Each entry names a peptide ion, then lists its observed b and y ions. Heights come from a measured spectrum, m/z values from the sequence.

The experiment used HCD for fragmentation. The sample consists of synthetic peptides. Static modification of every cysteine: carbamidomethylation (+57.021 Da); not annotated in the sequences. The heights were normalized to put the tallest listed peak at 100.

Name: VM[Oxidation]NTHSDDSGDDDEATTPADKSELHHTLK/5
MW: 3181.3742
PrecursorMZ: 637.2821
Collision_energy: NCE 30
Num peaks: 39
147.113 6 y1
247.111 6 b2
260.197 2 y2
343.650 2 b6^2
361.154 1 b3
361.245 5 y3
374.727 1 y6^2
401.163 1 b7^2
458.677 2 b8^2
459.249 20 y12^3
492.932 4 y13^3
498.303 7 y4
502.193 5 b9^2
530.704 2 b10^2
546.812 2 y9^2
550.293 2 y15^3
588.217 15 b11^2
604.325 6 y10^2
635.362 6 y5
639.844 6 y11^2
645.731 17 b12^2
688.370 100 y12^2
703.244 31 b13^2
738.894 23 y13^2
748.446 2 y6
767.765 10 b14^2
789.418 27 y14^2
801.320 2 b7
803.284 2 b15^2
824.936 18 y15^2
889.458 2 y16^2
916.346 4 b8
964.521 7 y8
1003.379 2 b9
1060.400 2 b10
1092.616 2 y9
1175.427 2 b11
1207.643 2 y10
1375.733 2 y12

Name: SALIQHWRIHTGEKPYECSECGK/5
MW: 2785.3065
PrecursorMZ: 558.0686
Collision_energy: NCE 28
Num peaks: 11
147.113 23 y1
159.076 100 b2
272.160 22 b3
364.165 14 y3
565.218 13 y9^2
580.240 18 y5
712.991 20 y17^3
740.270 24 y6
758.677 55 y18^3
772.821 22 y13^2
801.364 65 y19^3

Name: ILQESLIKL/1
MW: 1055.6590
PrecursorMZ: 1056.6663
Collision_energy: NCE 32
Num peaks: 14
227.175 24 b2
260.197 43 y2
355.234 49 b3
373.281 16 y3
484.277 38 b4
486.365 13 y4
571.309 100 b5
573.397 31 y5
684.393 91 b6
702.440 15 y6
797.477 33 b7
830.498 15 y7
925.572 5 b8
943.582 22 y8

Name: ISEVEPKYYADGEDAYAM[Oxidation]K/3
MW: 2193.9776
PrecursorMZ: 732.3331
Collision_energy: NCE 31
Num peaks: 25
147.113 15 y1
201.123 82 b2
294.148 48 y2
330.166 42 b3
365.185 58 y3
429.234 14 b4
528.249 42 y4
558.277 8 b5
599.286 46 y5
714.313 60 y6
770.835 15 y13^2
819.361 100 y14^2
843.355 31 y7
883.883 15 y15^2
900.377 49 y8
933.417 18 y16^2
946.488 10 b8
951.426 23 b17^2
997.938 28 y17^2
1015.404 44 y9
1041.454 52 y18^2
1086.441 27 y10
1109.551 8 b9
1249.504 25 y11
1412.568 18 y12

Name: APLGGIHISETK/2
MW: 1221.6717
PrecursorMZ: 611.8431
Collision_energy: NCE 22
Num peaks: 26
147.113 7 y1
169.097 26 b2
248.160 43 y2
282.181 15 b3
339.203 9 b4
377.203 3 y3
396.224 5 b5
442.745 2 y8^2
464.235 20 y4
471.256 10 y9^2
509.308 15 b6
527.798 37 y10^2
538.790 4 b11^2
576.325 100 y11^2
577.319 8 y5
646.367 8 b7
714.378 21 y6
759.451 12 b8
827.462 6 y7
846.483 2 b9
884.484 11 y8
941.505 34 y9
975.526 27 b10
1054.589 25 y10
1076.573 7 b11
1151.642 1 y11

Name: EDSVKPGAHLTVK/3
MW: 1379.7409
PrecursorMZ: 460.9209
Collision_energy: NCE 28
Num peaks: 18
147.113 48 y1
245.077 20 b2
246.181 15 y2
299.190 35 y5^2
332.109 3 b3
347.229 23 y3
363.219 4 y7^2
411.745 100 y8^2
460.313 48 y4
475.793 85 y9^2
525.327 5 y10^2
568.291 9 b11^2
568.843 67 y11^2
597.372 11 y5
617.825 18 b12^2
626.356 56 y12^2
725.430 5 y7
822.483 90 y8